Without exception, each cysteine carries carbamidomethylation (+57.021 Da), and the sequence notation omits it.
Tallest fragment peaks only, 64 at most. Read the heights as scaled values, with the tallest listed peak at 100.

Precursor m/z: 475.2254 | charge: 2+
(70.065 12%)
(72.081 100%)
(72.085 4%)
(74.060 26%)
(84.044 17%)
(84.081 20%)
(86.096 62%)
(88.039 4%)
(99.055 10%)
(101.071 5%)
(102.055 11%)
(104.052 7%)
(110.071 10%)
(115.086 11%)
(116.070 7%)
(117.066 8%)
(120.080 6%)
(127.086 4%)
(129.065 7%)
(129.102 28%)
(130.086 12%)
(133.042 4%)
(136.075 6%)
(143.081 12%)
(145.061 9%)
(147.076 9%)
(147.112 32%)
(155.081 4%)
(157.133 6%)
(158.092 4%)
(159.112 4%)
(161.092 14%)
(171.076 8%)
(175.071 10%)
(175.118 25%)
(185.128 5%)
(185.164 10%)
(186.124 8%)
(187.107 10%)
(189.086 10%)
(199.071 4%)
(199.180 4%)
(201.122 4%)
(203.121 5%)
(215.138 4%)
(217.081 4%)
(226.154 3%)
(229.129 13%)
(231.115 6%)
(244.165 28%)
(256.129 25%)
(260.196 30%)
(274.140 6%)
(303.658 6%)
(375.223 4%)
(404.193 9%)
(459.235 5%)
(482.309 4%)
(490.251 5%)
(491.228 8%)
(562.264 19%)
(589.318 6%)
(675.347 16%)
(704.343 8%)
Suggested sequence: GSTDVDDLK (99%)
PTMs: none; Calculated monoisotopic mass: 948.4400 Da; Bond coverage: 7 of 8; Observed mass: 948.436 Da
Peak labels:
72.081	immonium V
74.060	immonium T
84.081	immonium K-NH3
86.096	immonium L/I
88.039	immonium D
117.066	a2
129.102	y1-H2O
130.086	y1-NH3
145.061	b2
147.112	y1
260.196	y2
375.223	y3
490.251	y4
589.318	y5
704.343	y6

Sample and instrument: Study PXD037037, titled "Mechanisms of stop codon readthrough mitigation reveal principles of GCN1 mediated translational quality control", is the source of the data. Species in the dataset: Caenorhabditis elegans and Homo sapiens. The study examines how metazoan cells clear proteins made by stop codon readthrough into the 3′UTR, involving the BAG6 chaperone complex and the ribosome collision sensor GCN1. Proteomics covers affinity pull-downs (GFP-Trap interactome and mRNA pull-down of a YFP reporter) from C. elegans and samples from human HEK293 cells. Proteolysis was carried out with trypsin. Spectra were recorded on Q Exactive HF using HCD fragmentation.